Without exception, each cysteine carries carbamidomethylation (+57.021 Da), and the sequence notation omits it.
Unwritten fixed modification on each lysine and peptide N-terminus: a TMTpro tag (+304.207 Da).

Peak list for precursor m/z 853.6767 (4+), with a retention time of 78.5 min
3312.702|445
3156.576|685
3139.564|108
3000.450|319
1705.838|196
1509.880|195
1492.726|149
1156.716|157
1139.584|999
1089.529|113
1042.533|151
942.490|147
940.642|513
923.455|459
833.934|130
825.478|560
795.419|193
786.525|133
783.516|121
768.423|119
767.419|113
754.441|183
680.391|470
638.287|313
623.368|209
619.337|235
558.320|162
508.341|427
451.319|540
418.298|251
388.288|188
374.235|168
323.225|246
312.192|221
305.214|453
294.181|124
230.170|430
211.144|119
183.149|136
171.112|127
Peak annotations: 451.319 -> y1 +K | 940.642 -> y3 +GK | 1156.716 -> y5 +TD | 418.298 -> b1 +L | 680.391 -> b3 +FD | 795.419 -> b4 +D | 767.419 -> a4 | 305.214 -> whole tag
Call: LFDDS(ph)DEKEDEEDTDGKK
Conf.: high, 90%
Mods: phosphorylation on S5
Elemental formula: C118[13C]28H232N25[15N]8O56P
Monoisotopic mass: 3410.6760 Da
Precursor mass error: +0.5 ppm
Matched intensity: 24%
Species: Mus musculus
Measured neutral mass: 3410.678 Da
Order not shown by the fragments: F2-D3, S5-D13, T14-D15, G16-K17

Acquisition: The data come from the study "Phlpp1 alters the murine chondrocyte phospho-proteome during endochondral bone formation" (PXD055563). organism=Mus musculus. The study asks whether the phosphatases Phlpp1 and Phlpp2 regulate endochondral ossification and how their loss changes chondrocyte signaling. Chondrocytes from wild type, Phlpp1-/-, Phlpp2-/- and Phlpp1/2 double knockout mice were profiled by TMTpro-multiplexed total and phospho-proteomics, alongside transcriptomics. Conditions of this sample: material: chondrocytes; extract: phosphopeptide enriched (Fe-NTA); fraction: 08. Digestion: trypsin. The data come from Orbitrap Fusion Lumos.